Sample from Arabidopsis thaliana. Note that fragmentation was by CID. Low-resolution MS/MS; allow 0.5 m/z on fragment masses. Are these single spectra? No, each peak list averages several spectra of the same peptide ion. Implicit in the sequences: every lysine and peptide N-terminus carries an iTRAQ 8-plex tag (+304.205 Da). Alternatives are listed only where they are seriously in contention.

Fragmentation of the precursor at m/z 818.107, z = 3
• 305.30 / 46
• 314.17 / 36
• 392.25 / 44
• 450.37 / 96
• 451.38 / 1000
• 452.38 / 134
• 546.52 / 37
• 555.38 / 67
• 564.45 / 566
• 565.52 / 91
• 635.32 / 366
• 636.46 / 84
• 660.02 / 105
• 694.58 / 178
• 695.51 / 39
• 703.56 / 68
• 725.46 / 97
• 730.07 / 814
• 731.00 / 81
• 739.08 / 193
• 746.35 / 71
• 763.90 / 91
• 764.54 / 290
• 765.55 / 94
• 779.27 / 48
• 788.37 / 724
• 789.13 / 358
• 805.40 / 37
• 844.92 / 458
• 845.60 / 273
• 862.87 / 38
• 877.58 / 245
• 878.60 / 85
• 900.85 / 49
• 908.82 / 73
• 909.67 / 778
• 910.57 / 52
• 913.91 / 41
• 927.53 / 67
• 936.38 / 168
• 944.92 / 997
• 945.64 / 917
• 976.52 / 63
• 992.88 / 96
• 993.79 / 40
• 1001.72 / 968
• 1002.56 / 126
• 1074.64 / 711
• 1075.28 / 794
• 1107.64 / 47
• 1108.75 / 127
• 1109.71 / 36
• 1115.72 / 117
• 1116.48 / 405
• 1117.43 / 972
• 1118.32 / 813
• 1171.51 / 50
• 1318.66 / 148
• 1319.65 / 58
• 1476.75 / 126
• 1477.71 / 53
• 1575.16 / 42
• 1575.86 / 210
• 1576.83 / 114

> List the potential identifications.
SYGLSDEDFSAVIEALK
ID confidence: firm, 99%

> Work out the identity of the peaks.
b1 392.25, y1 451.38, y1 M+1 452.38, y2-18 546.52, b2 555.38, y2 564.45, y2 M+1 565.52, y3 635.32, y3 M+1 636.46, b9^2 660.02, b10-18^2 694.58, b10^2 703.56, b4 725.46, b11-18^2 730.07, b11^2 739.08, y11^2 763.90, y4 764.54, y4 M+1 765.55, b12^2 788.37, b13^2 844.92, y5 877.58, y5 M+1 878.60, b14^2 909.67, b6 927.53, b15^2 944.92, b16^2 1001.72, b8 1171.51, b9 1318.66, b9 M+1 1319.65, b11 1476.75, b11 M+1 1477.71, b12 1575.86, b12 M+1 1576.83

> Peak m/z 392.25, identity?
Peak m/z 392.25 -> b1: the first residue (S), charge 1+.

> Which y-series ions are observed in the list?
y1, y2, y3, y4, y5 and y11.

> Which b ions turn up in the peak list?
b1, b2, b4, b6, b8, b9, b10, b11, b12, b13, b14, b15 and b16.